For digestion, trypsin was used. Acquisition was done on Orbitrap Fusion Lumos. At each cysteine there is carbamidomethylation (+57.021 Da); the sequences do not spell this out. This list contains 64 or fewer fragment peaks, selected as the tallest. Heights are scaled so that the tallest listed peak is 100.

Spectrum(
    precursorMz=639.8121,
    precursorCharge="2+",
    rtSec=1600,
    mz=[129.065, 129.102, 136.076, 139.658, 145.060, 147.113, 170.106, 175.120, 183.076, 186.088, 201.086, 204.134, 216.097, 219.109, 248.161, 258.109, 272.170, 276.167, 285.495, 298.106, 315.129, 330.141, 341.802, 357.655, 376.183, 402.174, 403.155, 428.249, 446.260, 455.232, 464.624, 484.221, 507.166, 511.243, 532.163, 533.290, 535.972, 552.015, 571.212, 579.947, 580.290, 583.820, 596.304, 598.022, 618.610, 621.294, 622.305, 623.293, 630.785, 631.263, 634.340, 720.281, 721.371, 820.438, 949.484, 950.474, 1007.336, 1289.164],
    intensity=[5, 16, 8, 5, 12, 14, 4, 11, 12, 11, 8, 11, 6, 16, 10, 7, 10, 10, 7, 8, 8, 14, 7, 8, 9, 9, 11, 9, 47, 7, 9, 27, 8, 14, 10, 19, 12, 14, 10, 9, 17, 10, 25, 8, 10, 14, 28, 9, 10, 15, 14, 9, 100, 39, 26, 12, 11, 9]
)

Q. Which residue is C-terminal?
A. Lysine, symbol K.

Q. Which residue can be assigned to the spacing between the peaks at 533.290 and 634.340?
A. The gap amounts to 101.050; the matching residue is threonine (T) at residue mass 101.048.

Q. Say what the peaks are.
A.
147.113 y1+
248.161 y2+
446.260 y4+
533.290 y5+
634.340 y6+
721.371 y7+
820.438 y8+
949.484 y9+
145.060 b2+
330.141 b4+
129.102 y1-H2O+
428.249 y4-H2O+
186.088 GQ internal
258.109 QE internal
315.129 GQE internal

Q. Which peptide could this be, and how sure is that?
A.
1. SGGQEVSTSPTTK (confidence 99%)

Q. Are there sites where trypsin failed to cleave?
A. There are none.